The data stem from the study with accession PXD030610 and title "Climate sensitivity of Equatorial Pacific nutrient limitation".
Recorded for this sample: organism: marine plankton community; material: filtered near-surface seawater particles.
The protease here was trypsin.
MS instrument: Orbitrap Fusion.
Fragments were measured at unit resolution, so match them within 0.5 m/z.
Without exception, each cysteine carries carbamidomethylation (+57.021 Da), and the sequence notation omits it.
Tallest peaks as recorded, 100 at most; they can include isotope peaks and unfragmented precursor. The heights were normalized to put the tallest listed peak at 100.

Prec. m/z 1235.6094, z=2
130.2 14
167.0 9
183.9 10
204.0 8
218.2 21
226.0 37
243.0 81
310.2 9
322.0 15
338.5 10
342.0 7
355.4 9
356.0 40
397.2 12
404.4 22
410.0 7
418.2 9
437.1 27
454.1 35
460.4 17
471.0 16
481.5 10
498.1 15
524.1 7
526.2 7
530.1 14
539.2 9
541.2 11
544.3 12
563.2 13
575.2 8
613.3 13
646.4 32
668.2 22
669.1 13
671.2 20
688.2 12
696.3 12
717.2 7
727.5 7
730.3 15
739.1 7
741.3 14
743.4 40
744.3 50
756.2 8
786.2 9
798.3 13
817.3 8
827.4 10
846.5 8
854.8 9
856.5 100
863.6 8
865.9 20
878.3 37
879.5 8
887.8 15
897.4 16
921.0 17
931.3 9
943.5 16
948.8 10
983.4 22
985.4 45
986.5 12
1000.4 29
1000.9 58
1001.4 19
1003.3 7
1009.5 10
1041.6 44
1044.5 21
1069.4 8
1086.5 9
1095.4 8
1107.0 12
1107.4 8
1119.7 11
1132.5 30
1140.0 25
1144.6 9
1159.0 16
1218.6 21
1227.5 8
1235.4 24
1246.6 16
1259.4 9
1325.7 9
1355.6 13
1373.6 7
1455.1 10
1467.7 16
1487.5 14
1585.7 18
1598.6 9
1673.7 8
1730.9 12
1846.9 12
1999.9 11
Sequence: NQIDPGDGVDVDLFELPADELAK
Conf.: very strong, 99%
Modifications: none | Chemical formula: C108H168N26O40 | Error: +5.3 ppm | Explained intensity: 42% | Neutral mass: 2469.204 Da | Stretches of unproven order: N1-Q2, P5-D7, V9-D10, V11-L13, E20-L21, A22-K23
Annotation: {"218.2": "y2", "460.4": "y4", "575.2": "y5", "646.4": "y6", "743.4": "y7", "856.5": "y8", "985.4": "y9", "1132.5": "y10", "730.3": "y13++", "1673.7": "y15", "1730.9": "y16", "865.9": "y16++", "1999.9": "y19", "1000.9": "y19++", "243.0": "b2", "356.0": "b3", "471.0": "b4", "1227.5": "y11-H2O", "226.0": "b2-NH3", "454.1": "b4-NH3", "878.3": "b9-H2O", "1467.7": "b14-H2O", "983.4": "a10", "986.5": "y9 M+1"}